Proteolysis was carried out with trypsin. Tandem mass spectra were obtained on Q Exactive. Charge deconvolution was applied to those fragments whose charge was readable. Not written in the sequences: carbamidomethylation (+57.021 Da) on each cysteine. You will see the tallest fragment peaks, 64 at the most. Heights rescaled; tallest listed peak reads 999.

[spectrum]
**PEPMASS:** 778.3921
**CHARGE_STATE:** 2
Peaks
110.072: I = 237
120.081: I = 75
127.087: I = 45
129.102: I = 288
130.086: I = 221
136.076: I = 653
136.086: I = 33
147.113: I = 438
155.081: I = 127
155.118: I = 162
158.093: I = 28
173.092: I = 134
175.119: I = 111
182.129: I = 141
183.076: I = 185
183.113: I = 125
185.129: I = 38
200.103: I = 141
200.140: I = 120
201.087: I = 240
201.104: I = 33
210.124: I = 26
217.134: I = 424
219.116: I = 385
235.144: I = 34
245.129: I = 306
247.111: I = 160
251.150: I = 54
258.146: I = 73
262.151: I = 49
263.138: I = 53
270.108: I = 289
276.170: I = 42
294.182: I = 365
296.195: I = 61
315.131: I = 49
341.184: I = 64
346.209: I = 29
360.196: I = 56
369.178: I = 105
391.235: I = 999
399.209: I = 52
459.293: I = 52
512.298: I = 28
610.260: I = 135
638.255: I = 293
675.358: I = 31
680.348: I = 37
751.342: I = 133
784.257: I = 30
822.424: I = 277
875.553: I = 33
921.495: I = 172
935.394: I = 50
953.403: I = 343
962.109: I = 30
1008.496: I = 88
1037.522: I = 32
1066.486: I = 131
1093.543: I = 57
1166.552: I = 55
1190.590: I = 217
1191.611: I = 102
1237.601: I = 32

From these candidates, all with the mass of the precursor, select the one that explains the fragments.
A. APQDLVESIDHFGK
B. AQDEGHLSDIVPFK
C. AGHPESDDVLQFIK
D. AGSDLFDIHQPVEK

(B)

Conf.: secure
Assignments:
110.072,imm(H)
120.081,imm(F)
129.102,y1-H2O
130.086,y1-NH3
147.113,y1
183.076,b2-NH3
200.103,b2
201.104,b2 isotope
276.170,y2-H2O
294.182,y2
315.131,b3
391.235,y3
610.260,a6
638.255,b6
751.342,b7
935.394,b9-H2O
953.403,b9
1066.486,b10